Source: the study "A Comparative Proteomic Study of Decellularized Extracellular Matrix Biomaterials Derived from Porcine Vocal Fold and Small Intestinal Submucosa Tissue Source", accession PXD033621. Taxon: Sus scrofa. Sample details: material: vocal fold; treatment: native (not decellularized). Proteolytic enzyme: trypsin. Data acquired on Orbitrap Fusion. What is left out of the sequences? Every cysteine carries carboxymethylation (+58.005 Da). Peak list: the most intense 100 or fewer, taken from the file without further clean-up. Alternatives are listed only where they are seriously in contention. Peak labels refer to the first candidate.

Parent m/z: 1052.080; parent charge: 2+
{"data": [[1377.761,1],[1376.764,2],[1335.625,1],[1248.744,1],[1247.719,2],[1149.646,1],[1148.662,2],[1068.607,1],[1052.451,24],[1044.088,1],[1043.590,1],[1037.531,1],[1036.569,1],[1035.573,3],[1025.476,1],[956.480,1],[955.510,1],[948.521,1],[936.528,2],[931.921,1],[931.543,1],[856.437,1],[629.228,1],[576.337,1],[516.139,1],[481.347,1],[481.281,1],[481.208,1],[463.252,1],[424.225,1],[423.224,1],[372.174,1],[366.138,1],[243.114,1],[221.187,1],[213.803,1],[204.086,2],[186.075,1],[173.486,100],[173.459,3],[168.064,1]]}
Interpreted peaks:
y4	463.25
y5	576.34
y9	948.52
y10	1035.57
y11	1148.66
y12	1247.72
y13	1376.76
b3	372.17
b7	856.44
b8	955.51
b9	1068.61
precursor-NH3(2+)	1043.59
y10 iso1	1036.57
precursor-NH3(2+) iso1	1044.09
y13 iso1	1377.76
Top candidate: IEELNKEVISSTALIQTSK
Conf.: 90%
Elemental formula: C91H159N23O33
Intensity explained: 12%
Bonds covered: 8 of 18
Neutral mass: 2102.145 Da
Residues the ladder does not order: I1-E3, L4-K6, S11-L14, Q16-K19